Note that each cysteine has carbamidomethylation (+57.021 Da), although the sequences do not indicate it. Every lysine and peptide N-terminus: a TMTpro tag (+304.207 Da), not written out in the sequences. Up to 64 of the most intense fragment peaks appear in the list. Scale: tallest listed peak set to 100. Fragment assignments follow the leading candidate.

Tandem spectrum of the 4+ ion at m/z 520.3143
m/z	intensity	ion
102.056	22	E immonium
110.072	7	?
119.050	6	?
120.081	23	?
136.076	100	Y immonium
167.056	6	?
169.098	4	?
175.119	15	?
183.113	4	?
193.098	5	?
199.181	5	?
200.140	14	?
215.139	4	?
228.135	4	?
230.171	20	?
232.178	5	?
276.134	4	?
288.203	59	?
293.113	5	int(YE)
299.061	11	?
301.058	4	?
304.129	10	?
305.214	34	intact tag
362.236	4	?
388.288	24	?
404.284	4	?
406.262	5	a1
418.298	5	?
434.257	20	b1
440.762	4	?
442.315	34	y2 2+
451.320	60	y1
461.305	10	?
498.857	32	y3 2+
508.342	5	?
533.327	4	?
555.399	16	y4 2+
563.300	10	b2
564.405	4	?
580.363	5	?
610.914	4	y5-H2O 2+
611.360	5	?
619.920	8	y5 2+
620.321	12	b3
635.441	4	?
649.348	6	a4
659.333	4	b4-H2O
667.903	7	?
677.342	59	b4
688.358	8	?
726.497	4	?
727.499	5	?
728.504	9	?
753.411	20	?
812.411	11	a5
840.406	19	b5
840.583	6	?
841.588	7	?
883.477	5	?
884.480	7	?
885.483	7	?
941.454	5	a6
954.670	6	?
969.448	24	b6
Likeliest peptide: EEGGYEIIKK (confidence 99%)
Modified residues: only the fixed ones; Elemental formula: C76[13C]21H159N15[15N]6O27; Calculated mass: 2077.2241 Da; Matched intensity: 56%; Backbone bonds with an ion: 9 of 9; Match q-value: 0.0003; Neutral mass: 2077.228 Da

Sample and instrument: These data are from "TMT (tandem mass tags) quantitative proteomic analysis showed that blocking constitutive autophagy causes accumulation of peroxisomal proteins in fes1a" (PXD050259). The origin of the sample is Arabidopsis thaliana. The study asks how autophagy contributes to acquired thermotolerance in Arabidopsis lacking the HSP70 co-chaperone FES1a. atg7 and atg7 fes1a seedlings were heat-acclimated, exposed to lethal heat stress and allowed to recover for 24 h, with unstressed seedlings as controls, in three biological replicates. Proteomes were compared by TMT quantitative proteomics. Digestion: trypsin. Fragmentation: HCD; instrument: Q Exactive HF.